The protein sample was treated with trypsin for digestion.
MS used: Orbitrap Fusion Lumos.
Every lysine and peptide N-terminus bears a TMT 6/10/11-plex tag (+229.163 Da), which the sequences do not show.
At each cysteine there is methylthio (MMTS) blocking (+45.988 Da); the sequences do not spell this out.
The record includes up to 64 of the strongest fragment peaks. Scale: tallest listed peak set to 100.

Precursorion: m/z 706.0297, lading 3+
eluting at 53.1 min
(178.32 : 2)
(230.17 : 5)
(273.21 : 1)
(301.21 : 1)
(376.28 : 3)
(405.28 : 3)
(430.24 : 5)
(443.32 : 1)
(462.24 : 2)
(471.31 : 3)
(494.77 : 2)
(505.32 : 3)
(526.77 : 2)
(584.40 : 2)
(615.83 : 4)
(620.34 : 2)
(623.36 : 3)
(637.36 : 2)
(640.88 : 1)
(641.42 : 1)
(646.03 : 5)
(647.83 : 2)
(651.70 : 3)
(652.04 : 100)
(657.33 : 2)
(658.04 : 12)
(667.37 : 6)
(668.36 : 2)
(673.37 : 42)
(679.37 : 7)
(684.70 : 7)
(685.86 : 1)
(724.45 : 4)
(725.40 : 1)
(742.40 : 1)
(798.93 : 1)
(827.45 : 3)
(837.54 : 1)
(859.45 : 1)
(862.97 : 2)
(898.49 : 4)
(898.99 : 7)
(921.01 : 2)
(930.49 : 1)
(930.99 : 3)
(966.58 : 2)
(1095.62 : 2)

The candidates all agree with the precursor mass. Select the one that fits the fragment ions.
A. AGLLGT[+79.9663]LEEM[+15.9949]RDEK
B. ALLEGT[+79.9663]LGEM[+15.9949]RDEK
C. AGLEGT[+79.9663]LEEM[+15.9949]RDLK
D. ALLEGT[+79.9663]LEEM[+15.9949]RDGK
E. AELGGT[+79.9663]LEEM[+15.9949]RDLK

A
In terms of matched b and y ions, the counts are 10 for A, 6 for B, 3 for C, 2 for D and 3 for E.

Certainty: almost certain
Annotation:
230.17  intact tag
273.21  a1
301.21  b1
376.28  y1
430.24  y5-CH4SO(2+)
443.32  a3
462.24  y5(2+)
471.31  b3
494.77  y6-CH4SO(2+)
505.32  y2
526.77  y6(2+)
584.40  b4
615.83  y8-CH4SO(2+)
620.34  y3
641.42  b5
647.83  y8(2+)
673.37  prec-H3PO4(3+)
684.70  prec-CH4SO(3+)
724.45  b6-H3PO4
837.54  b7-H3PO4
859.45  y13-H3PO4(2+)
966.58  b8-H3PO4
1095.62  b9-H3PO4